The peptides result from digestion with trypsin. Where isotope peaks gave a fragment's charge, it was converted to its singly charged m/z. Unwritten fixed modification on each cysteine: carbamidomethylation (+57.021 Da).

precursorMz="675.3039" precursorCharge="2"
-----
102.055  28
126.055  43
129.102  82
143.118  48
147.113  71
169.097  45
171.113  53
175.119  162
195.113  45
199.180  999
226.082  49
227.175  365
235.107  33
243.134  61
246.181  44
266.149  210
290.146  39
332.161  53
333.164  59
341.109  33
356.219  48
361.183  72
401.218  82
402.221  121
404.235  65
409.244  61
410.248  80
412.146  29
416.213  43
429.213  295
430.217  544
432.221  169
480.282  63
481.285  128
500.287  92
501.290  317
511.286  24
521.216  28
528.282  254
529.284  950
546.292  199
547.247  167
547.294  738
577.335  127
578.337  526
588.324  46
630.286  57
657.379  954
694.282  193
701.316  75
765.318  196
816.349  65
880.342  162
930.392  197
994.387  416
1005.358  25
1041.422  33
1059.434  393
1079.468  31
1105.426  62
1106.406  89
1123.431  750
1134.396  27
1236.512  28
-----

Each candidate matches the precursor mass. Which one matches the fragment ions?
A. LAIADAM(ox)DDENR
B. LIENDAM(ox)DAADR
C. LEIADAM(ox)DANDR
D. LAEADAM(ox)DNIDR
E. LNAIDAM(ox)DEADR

B

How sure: 0.99
Peak annotations: 175.119 is y1 | 290.146 is y2 | 361.183 is y3 | 432.221 is y4 | 547.247 is y5 | 694.282 is y6 | 765.318 is y7 | 880.342 is y8 | 994.387 is y9 | 1123.431 is y10 | 1236.512 is y11 | 227.175 is b2 | 356.219 is b3 | 630.286 is y6-CH4SO | 701.316 is y7-CH4SO | 816.349 is y8-CH4SO | 930.392 is y9-CH4SO | 1059.434 is y10-CH4SO | 1105.426 is y10-H2O | 1106.406 is y10-NH3 | 199.180 is a2 | 102.055 is imm E